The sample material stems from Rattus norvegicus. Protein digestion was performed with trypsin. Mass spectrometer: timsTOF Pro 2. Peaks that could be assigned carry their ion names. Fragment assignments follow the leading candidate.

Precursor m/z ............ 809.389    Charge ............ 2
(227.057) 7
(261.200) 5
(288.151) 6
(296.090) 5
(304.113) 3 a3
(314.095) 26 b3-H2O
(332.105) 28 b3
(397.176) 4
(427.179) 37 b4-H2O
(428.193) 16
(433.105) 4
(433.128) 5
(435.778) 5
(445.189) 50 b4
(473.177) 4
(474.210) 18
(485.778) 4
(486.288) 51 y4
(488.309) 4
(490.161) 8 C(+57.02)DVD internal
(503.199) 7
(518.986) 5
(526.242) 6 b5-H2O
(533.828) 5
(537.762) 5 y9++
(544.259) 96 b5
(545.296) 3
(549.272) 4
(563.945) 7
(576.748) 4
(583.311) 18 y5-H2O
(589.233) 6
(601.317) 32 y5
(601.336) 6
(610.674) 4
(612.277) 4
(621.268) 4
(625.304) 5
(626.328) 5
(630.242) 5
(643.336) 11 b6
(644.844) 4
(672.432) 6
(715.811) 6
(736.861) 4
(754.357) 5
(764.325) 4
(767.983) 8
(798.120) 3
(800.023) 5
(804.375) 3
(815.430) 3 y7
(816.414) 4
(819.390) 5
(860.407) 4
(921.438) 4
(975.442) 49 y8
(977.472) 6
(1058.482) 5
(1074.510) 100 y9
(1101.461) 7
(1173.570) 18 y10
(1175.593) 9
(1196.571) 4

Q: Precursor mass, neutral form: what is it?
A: (m/z − 1.00728) × 2 = 1616.763 Da.

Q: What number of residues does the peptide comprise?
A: 14 residues long.

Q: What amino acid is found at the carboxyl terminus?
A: Residue: lysine (K).

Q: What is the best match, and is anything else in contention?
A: (+42.01)-SDSLVVC(+57.02)DVDPELK 99%

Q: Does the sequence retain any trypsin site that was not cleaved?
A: No site was missed.